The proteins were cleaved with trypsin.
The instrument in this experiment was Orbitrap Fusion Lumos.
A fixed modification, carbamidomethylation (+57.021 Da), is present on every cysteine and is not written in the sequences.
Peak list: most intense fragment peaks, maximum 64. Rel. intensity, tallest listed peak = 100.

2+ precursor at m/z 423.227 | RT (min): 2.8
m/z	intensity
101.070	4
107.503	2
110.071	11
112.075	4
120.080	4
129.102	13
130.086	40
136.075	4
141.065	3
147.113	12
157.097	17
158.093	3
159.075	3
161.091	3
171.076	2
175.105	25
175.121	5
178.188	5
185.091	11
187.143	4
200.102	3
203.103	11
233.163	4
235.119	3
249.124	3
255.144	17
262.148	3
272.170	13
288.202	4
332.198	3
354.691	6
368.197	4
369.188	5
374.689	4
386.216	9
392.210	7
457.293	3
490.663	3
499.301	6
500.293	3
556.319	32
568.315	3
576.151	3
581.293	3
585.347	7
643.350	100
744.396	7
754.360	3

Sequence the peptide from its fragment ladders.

The precursor at m/z 423.227, charge 2+, has a neutral mass of 844.439 Da.

Beginning at water plus a proton (19.018), read the y ions from the C-terminus:
y1 175.121: +156.103 = R
y2 272.170: +97.049 = P
y3 386.216: +114.046 = N
y4 499.301: +113.085 = L/I
y5 556.319: +57.018 = G
y6 643.350: +87.031 = S
y7 744.396: +101.046 = T
Subtract the last y ion from the whole peptide (MH+): 101.05 = T

The matching sequence is TTSGINPR, which has a calculated mass of 844.440 Da. The masses do not tell L from I, so that choice is not read from the ladders.

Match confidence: 0.99
Fragment annotation: y1-NH3 (158.093) | a2 (175.105) | y1 (175.121) | b2-H2O (185.091) | b2 (203.103) | y2-NH3 (255.144) | y2 (272.170) | y3-NH3 (369.188) | y3 (386.216) | y4 (499.301) | y5 (556.319) | y6 (643.350) | y7 (744.396)